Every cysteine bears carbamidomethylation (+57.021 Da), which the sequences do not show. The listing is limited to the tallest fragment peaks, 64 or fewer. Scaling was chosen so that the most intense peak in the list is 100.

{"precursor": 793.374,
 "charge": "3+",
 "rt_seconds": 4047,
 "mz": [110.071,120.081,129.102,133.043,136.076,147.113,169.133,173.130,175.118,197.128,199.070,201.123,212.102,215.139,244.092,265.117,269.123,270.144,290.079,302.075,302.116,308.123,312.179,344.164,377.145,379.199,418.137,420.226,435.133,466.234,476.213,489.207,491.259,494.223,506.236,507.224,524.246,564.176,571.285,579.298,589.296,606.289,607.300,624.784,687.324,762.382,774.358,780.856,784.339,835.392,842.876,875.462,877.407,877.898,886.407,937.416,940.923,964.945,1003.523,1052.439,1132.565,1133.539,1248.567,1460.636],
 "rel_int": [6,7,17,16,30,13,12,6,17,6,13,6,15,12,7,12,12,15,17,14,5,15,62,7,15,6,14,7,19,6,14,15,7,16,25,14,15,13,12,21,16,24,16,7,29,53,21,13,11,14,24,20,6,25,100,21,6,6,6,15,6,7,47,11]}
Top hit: LSSYGVPNGPSAPVDYSPYDHR (confidence 0.90)
Mods: none
Formula: C106H152N28O35
Calculated monoisotopic mass: 2377.0975 Da
Share of listed intensity explained: 51%
Bonds covered: 10 of 21
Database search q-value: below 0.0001
Precursor neutral mass: 2377.100 Da
Identified fragments: [(886.407, "y16++"), (312.179, "y2"), (1248.567, "y10"), (136.076, "imm. Y"), (687.324, "y5"), (877.898, "y16-NH3++"), (937.416, "y7"), (774.358, "y6"), (175.118, "y1"), (607.300, "b6"), (589.296, "b6-H2O"), (308.123, "int(SYG)"), (1052.439, "y8"), (524.246, "int(PNGPSA)"), (270.144, "b3-H2O"), (212.102, "int(PN)"), (780.856, "y14++"), (169.133, "int(VP-CO)"), (269.123, "int(PNG)"), (344.164, "y5++"), (624.784, "y10++"), (877.407, "y16-H2O++"), (201.123, "b2"), (197.128, "int(VP)"), (173.130, "a2"), (110.071, "imm. H")]

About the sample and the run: The specimen is from Arabidopsis thaliana. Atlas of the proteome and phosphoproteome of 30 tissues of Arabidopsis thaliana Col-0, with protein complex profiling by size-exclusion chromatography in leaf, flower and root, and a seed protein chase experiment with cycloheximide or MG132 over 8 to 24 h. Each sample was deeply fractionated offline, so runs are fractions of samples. Sample details: strain: Columbia-0; genotype: wild type. The protease used was trypsin. The spectra come from Q Exactive HF, and fragmentation was by HCD.